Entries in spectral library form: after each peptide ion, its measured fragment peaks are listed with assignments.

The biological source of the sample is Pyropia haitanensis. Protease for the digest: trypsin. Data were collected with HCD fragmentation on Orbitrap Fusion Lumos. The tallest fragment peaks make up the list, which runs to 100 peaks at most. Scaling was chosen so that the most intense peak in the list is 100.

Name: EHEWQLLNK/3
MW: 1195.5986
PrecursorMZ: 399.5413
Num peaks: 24
120.080 27
129.101 74 y1-H2O
130.065 100
130.084 25 y1-NH3
147.114 27 y1
159.092 28 immonium W
163.454 22
170.058 27
178.211 56
178.247 38
213.102 38
221.103 29
226.120 30
249.099 74 b2-H2O
261.156 87 y2
267.108 72 b2
268.617 61
334.151 25
374.241 81 y3
378.139 48 b3-H2O
396.154 56 b3
487.330 27 y4
686.415 47
1052.301 32
Probability: 0.99

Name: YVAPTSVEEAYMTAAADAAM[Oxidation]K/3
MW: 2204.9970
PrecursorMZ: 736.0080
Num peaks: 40
159.092 19
178.206 44
178.245 77
183.649 14
185.165 61
188.072 41
205.099 45
213.161 32
235.144 66 a2
253.120 19
263.139 52 b2
294.146 17 y2
296.201 24
335.181 15
365.184 18 y3
404.257 19
429.194 25
483.214 19
551.246 29 y5
558.292 26 y6-CH4SO
622.292 51 y6
629.322 30 y7-CH4SO
643.293 30 internal PTSVEE
693.334 73 y7
700.371 36 b7-H2O
714.324 38
764.368 45 y8
765.359 24
801.408 39 y9-CH4SO
802.397 32
865.405 53 y9
867.403 38
877.406 34
896.909 100
948.425 26
976.438 30
996.464 33 y10
996.949 28
1047.485 49 b10
1210.579 30 b11
Probability: 0.99

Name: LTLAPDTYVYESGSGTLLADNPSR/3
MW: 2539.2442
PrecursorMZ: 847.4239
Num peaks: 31
175.119 14 y1
178.225 100
197.126 11 b2-H2O
215.138 16 b2
219.151 9
297.125 20
310.213 33 b3-H2O
314.138 12
359.199 22 y3
371.267 10 a4
399.262 9 b4
473.250 54 y4
477.198 19 internal PDTY
526.878 11
544.327 11
548.274 10
588.283 24 y5
659.310 62 y6
660.325 24
772.394 69 y7
805.449 12
885.489 20 y8
986.509 20 y9
1043.533 19 y10
1130.584 12 y11
1257.640 17
1274.647 21 y13
1275.684 20
1276.637 16
1549.804 15
1567.743 13
Probability: 0.99